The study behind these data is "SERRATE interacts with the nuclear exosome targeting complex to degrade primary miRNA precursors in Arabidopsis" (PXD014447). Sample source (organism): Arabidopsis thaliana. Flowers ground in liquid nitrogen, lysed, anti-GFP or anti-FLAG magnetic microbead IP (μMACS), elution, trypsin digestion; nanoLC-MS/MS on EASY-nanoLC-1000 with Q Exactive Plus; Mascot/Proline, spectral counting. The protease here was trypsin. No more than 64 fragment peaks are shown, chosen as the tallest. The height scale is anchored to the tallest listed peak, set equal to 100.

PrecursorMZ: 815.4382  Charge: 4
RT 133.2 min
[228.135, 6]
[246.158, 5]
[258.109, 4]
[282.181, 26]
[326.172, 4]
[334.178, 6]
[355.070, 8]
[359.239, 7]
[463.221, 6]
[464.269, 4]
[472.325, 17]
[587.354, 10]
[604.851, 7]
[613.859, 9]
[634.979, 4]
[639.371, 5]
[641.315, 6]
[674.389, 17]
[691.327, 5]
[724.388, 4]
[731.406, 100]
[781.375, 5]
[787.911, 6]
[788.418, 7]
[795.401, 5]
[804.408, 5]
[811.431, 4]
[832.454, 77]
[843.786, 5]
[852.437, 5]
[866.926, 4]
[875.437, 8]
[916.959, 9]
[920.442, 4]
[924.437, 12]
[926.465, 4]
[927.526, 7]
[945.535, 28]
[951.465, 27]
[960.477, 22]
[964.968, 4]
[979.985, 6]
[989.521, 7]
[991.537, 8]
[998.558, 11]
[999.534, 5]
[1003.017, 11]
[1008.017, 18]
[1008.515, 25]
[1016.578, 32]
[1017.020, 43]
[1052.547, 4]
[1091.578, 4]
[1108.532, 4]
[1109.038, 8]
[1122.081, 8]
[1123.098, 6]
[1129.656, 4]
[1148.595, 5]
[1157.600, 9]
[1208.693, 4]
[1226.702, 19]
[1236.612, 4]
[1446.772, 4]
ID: GIYEKGFEKPSPIQEESIPIALTGSDILAR - 0.99
Modifications: none; Theoretical neutral mass: 3257.7184 Da; Backbone bonds with an ion: 22 of 29; Measured neutral mass: 3257.724 Da; Order not fixed by the main ion series: G1-Y3, K5-F7, P10-S11, P12-I13, A29-R30
Fragment matches: 731.41 y7; 832.45 y8; 1017.02 b18(2+); 1016.58 y10; 945.54 y9; 951.47 b17-18(2+); 282.18 internal-PIA; 1008.52 b18-17(2+); 960.48 b17(2+); 1226.70 y12; 1008.02 b18-18(2+); 472.33 y4; 674.39 y6; 924.44 b8; 998.56 y10-18; 587.35 y5; 1157.60 b21(2+); 916.96 b16(2+); 613.86 y12(2+); 1122.08 b20(2+); 788.42 b14(2+) isotope; 927.53 y9-18; 359.24 y3; 604.85 y12-18(2+); 334.18 b3; 463.22 b4; 787.91 b14(2+); 852.44 b15(2+); 246.16 y2; 999.53 y10-17; 795.40 b7; 1148.60 b21-18(2+); 1052.55 b9; 1446.77 b13; 258.11 internal-QE; 1208.69 y12-18; 464.27 y9-18(2+); 1236.61 b11; 1129.66 y11